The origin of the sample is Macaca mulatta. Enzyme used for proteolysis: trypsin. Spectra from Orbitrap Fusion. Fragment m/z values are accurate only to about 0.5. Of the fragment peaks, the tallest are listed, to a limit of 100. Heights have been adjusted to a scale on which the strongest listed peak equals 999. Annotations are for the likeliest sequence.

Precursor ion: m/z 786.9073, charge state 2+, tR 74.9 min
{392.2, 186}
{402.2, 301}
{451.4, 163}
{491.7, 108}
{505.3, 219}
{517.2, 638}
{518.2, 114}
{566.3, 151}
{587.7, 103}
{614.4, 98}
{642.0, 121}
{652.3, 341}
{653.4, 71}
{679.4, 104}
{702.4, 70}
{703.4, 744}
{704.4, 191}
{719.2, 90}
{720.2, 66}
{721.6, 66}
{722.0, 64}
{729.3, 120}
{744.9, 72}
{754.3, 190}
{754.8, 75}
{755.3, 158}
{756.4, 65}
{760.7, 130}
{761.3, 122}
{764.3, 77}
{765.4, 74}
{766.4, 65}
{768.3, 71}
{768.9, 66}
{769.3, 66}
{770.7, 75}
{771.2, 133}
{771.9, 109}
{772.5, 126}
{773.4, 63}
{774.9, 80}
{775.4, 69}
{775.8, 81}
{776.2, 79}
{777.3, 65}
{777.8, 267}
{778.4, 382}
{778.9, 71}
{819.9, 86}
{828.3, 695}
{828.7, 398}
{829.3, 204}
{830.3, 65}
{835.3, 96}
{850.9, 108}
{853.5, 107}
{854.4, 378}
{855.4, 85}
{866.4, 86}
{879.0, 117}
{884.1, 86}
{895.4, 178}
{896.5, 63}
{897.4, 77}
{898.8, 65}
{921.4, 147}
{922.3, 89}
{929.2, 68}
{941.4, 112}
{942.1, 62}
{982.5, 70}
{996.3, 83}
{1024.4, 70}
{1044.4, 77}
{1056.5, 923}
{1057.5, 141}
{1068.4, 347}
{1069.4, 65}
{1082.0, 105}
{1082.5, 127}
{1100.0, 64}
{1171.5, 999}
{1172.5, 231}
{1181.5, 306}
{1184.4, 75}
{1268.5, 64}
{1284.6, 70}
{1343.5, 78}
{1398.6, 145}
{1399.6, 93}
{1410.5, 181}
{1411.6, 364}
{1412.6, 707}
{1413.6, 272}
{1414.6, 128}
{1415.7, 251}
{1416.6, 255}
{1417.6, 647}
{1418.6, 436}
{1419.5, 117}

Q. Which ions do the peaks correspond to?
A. 402.2 -> y3, 517.2 -> y4, 719.2 -> y6, 921.4 -> y8, 1068.4 -> y9, 1181.5 -> y10, 392.2 -> b1, 505.3 -> b2, 652.3 -> b3, 854.4 -> b5, 941.4 -> b6, 1056.5 -> b7, 1171.5 -> b8, 1284.6 -> b9, 1398.6 -> b10, 777.8 -> precursor-H2O++, 518.2 -> y4 iso1, 653.4 -> b3 iso1, 855.4 -> b5 iso1, 922.3 -> y8 iso1, 1057.5 -> b7 iso1, 1069.4 -> y9 iso1, 1172.5 -> b8 iso1, 1399.6 -> b10 iso1

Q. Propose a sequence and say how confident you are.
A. [+304.2071]-SIFMASDDLNR 99%

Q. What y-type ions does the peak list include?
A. y3, y4, y6, y8, y9 and y10.